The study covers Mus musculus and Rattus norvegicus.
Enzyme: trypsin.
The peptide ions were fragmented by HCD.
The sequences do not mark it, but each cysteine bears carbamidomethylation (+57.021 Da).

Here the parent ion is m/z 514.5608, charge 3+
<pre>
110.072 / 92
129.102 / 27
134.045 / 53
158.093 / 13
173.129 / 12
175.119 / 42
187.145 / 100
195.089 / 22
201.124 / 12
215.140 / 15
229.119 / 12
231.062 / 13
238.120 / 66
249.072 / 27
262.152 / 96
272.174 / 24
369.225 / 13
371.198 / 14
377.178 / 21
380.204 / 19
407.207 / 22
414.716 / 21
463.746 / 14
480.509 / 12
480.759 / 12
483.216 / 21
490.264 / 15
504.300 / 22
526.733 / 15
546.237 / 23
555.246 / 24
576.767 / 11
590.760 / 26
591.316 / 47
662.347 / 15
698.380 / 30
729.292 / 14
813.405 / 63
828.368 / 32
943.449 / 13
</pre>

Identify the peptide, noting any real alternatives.
HGGYENAVHSGALDD (high)

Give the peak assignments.
110.072 -> imm. H, 134.045 -> y_1, 195.089 -> b_2, 231.062 -> y_2-18, 249.072 -> y_2, 483.216 -> b_9(2+), 526.733 -> b_10(2+), 546.237 -> b_11-18(2+), 555.246 -> b_11(2+), 590.760 -> b_12(2+), 729.292 -> b_7, 828.368 -> b_8

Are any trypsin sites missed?
Zero missed sites.

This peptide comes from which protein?
T-complex protein 1 subunit alpha (Tcp1, P28480, Rattus norvegicus), residues 542 to 556.

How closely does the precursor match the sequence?
With a calculated m/z of 514.5587, the error comes to +4.1 ppm.

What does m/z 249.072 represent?
m/z 249.072, ion y_2, the last 2 residues (DD), charge 1+.